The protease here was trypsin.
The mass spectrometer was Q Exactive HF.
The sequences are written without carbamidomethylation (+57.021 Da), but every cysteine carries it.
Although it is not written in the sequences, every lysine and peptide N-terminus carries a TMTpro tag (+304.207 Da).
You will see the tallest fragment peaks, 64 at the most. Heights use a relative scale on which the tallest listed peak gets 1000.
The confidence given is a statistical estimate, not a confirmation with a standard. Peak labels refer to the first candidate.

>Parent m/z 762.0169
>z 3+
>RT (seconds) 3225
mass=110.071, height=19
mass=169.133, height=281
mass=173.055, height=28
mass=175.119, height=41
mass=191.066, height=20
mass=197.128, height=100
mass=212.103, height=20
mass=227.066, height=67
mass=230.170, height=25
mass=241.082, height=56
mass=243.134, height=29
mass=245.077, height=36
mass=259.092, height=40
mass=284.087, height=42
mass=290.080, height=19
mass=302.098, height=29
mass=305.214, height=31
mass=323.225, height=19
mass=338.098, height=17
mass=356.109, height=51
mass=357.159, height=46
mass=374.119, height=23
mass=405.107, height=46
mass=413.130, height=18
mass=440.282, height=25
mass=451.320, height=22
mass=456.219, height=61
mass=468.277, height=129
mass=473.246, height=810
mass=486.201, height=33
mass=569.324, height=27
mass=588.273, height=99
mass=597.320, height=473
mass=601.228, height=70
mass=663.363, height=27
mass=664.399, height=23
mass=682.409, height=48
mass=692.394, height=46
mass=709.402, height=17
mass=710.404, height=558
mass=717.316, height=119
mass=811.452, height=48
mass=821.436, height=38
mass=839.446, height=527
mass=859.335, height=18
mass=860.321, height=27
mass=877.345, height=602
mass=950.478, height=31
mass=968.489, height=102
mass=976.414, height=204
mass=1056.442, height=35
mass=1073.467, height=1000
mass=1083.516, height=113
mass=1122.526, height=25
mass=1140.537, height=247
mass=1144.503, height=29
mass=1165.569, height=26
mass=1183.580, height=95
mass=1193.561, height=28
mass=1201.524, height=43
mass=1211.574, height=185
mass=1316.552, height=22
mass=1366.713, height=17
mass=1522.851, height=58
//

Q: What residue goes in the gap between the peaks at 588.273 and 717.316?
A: The separation is 129.043, consistent with glutamate (E) at residue mass 129.043.

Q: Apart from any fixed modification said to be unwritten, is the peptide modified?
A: Modifications to report: none.

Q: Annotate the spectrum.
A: 175.12: y1+ +R, 473.25: y4+ +PNS, 588.27: y5+ +D, 717.32: y6+ +E, 877.35: y7+ +C, 976.41: y8+ +V, 1073.47: y9+ +P, 1144.50: y10+ +A, 1201.52: y11+ +G, 1316.55: y12+ +D, 468.28: b1+ +Y, 597.32: b2+ +E, 710.40: b3+ +L, 839.45: b4+ +E, 968.49: b5+ +E, 1083.52: b6+ +D, 1140.54: b7+ +G, 1211.57: b8+ +A, 456.22: y4-NH3+, 859.34: y7-H2O+, 860.32: y7-NH3+, 1056.44: y9-NH3+, 692.39: b3-H2O+, 821.44: b4-H2O+, 950.48: b5-H2O+, 1122.53: b7-H2O+, 1193.56: b8-H2O+, 440.28: a1+, 569.32: a2+, 682.41: a3+, 811.45: a4+, 1183.58: a8+, 169.13: internal PV-CO, 173.06: internal DG, 197.13: internal PV, 212.10: internal PN, 227.07: internal ED-H2O, 241.08: internal EE-H2O, 243.13: internal EL, 245.08: internal ED, 259.09: internal EE, 284.09: internal EDG-H2O, 290.08: internal CE, 302.10: internal EDG, 356.11: internal EED-H2O, 357.16: internal PVC, 374.12: internal EED, 405.11: internal CED, 486.20: internal PVCE, 601.23: internal PVCED, 305.21: intact tag

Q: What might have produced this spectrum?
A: YELEEDGAPVCEDPNSR
Assignment confidence: 0.99

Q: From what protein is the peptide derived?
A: Nardilysin (Nrdc, P47245), residues 1104 to 1120.